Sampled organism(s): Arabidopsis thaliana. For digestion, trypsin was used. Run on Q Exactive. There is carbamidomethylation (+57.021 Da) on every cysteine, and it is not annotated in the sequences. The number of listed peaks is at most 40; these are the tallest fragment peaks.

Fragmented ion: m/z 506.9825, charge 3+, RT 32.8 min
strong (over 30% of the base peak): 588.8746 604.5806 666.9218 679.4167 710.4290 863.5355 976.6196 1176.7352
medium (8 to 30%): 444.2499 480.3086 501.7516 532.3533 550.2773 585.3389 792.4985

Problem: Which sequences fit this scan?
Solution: VSGVSLLALFKEKK - 99%

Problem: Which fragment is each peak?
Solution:
480.3086 y8-NH3++
532.3533 y4
588.8746 y10++
666.9218 y12++
679.4167 y5
710.4290 y13++
792.4985 y6
863.5355 y7
976.6196 y8
1176.7352 y10

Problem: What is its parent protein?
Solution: Small ribosomal subunit protein uS12z (RPS23A, Q9SF35), residues 124 to 137; the same sequence is also encoded elsewhere (other genes: 3).

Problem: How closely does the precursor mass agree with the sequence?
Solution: The error is +5.0 ppm, given a calculated m/z of 506.9800.